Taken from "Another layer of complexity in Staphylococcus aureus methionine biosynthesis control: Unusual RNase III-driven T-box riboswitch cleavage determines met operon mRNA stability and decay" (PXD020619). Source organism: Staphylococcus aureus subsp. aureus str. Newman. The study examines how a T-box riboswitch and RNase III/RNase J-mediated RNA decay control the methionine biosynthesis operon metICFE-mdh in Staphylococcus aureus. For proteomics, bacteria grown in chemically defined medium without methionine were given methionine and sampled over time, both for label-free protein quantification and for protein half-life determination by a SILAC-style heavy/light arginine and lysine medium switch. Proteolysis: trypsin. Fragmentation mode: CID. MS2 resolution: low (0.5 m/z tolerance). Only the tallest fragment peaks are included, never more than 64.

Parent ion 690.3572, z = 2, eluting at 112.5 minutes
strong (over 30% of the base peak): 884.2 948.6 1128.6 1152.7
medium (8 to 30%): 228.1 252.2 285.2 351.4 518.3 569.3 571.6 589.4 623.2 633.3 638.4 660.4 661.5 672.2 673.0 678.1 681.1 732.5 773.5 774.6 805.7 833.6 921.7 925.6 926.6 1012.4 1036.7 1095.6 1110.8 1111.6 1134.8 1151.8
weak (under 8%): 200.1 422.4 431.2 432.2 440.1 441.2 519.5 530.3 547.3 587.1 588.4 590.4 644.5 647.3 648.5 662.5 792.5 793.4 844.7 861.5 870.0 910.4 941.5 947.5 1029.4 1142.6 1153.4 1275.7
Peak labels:
mz,ion
200.1,a2+
228.1,b2+
252.2,y2+
285.2,b3+
351.4,y3+
422.4,y4+
530.3,b5-NH3+
547.3,b5+
569.3,y5+
633.3,y11++
732.5,y6+
793.4,b7-H2O+
833.6,y7+
941.5,b8-NH3+
948.6,y8+
1029.4,b9+
1095.6,y9+
1111.6,b10-NH3+
1128.6,b10+
1152.7,y10+
Suggested sequence: NLGFDTYFAVPK[+8.0142]
How sure: 99%
Runners-up: nothing close
Intensity explained: 46% | Measured neutral mass: 1378.700 Da | Order not fixed by the main ion series: P11-K12